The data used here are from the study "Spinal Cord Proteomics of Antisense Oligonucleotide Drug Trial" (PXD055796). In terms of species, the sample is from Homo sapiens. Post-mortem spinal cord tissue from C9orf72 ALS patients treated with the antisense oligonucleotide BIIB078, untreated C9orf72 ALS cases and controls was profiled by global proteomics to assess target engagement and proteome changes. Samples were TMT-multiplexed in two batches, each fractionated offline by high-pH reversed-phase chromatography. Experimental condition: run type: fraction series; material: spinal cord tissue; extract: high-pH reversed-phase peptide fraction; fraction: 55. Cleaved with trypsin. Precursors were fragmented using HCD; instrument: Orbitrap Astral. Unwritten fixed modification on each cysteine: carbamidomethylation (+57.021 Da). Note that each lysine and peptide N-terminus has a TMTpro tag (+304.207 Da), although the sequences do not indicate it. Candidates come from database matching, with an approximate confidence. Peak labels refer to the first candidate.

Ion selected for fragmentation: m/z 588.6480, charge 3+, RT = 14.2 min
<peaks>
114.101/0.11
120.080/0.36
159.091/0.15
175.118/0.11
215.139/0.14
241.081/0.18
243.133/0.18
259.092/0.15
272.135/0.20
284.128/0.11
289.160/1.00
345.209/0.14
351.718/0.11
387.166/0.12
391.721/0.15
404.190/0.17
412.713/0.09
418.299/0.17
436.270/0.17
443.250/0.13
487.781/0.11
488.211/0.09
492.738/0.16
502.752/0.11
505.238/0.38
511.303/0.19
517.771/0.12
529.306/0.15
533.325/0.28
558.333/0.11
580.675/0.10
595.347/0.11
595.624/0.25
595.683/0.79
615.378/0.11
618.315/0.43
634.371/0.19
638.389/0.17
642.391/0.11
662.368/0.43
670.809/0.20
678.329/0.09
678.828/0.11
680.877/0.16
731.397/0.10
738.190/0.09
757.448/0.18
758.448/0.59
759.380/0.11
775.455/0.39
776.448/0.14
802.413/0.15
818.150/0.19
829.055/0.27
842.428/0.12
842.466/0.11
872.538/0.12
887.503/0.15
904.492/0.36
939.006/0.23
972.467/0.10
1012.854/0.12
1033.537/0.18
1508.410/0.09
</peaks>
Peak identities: [(175.118, "y1 +R"), (289.160, "y2 +N"), (404.190, "y3 +N(deam)"), (505.238, "y4 +T"), (618.315, "y5 +L"), (731.397, "y6 +L"), (418.299, "b1 +L"), (533.325, "b2 +D"), (662.368, "b3 +E"), (775.455, "b4 +L"), (904.492, "b5 +E"), (1033.537, "b6 +E"), (272.135, "y2-NH3"), (387.166, "y3-NH3"), (488.211, "y4-NH3"), (842.428, "y7-H2O"), (972.467, "y8-NH3"), (757.448, "b4-H2O"), (634.371, "a3"), (443.250, "int LLTN(deam)")]
Suggested sequence: LDELEELLTN(deam)NR (confident, 99%)
Molecular formula: C69[13C]7H127N17[15N]2O28
Matched intensity: 40%
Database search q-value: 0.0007
From protein: NADH dehydrogenase [ubiquinone] iron-sulfur protein 2, mitochondrial (NDUFS2, O75306)
Organism: Homo sapiens
Observed mass: 1762.922 Da
Residues the ladder does not order: none